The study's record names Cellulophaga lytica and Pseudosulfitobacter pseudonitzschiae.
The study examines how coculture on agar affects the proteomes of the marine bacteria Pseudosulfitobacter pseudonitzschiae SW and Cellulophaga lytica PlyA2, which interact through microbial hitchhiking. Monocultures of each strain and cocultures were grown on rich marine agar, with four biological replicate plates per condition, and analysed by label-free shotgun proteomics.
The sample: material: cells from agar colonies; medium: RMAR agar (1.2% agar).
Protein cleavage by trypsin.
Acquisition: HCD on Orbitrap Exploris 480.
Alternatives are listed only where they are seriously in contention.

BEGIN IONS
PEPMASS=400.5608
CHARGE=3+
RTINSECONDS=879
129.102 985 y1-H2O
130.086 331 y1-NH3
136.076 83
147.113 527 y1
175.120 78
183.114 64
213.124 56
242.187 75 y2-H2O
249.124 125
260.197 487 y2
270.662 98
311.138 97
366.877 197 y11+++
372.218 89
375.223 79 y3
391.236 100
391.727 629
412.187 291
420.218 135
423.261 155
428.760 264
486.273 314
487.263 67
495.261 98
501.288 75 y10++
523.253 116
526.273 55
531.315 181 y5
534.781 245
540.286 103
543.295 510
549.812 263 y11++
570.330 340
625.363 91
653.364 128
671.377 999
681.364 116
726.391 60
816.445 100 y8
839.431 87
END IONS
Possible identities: {"TPGKGEVGVDLK": "99%"}
Modifications: none | Mass error: +4.0 ppm | Backbone bonds with an ion: 7 of 11 | Source protein: Outer membrane insertion C-terminal signal (Celly_1643, F0RAC3) | Position in protein: 198-209